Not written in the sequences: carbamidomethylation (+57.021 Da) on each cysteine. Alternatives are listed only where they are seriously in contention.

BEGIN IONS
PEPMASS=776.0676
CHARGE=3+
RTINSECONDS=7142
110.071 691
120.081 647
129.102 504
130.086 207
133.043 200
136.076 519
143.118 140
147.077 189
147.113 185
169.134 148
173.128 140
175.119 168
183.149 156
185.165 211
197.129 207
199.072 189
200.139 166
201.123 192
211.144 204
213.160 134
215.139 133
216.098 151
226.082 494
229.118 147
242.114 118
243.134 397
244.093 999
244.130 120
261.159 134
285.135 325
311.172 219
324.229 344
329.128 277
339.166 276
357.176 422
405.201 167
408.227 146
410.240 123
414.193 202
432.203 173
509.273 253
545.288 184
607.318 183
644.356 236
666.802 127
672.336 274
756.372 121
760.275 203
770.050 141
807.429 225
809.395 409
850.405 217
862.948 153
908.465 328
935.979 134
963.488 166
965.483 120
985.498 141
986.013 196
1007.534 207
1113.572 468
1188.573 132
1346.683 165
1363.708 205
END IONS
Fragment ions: 147.113 (y1 +K) | 261.159 (y2 +N) | 408.227 (y3 +F) | 509.273 (y4 +T) | 672.336 (y5 +Y) | 809.395 (y6 +H) | 405.201 (y6++) | 908.465 (y7 +V) | 1007.534 (y8 +V) | 1363.708 (y11 +QDI) | 807.429 (y13++ +HI) | 935.979 (y15++ +EQ) | 244.093 (b2 +EN) | 357.176 (b3 +L) | 850.405 (b7) | 963.488 (b8 +I) | 129.102 (y1-H2O) | 130.086 (y1-NH3) | 244.130 (y2-NH3) | 1346.683 (y11-NH3) | 862.948 (y14-NH3++) | 226.082 (b2-H2O) | 339.166 (b3-H2O) | 1188.573 (b10-H2O) | 216.098 (a2) | 185.165 (int(LV-CO)) | 201.123 (int(VE-CO)) | 213.160 (int(LV)) | 229.118 (int(VE)) | 110.071 (H immonium) | 120.081 (F immonium) | 136.076 (Y immonium)
Possible peptides:
- ENLVEQHIQDIVVHYTFNK - confident, 99%
Chemical formula: C105H160N28O32
Theoretical neutral mass: 2325.1753 Da
Share of listed intensity explained: 59%
Taxon: Bos taurus
Residues the ladder does not order: E1-N2, E5-Q6, Q9-I11

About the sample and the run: Sample species: Bos taurus. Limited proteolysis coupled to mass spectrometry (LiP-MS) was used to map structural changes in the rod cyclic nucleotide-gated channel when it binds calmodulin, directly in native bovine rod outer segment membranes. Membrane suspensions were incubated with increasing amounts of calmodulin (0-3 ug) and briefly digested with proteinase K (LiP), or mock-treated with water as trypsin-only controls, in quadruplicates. Recorded for this sample: material: rod outer segment membranes. The proteins underwent trypsin digestion. The instrument in this experiment was Orbitrap Exploris 480; ions were fragmented by HCD.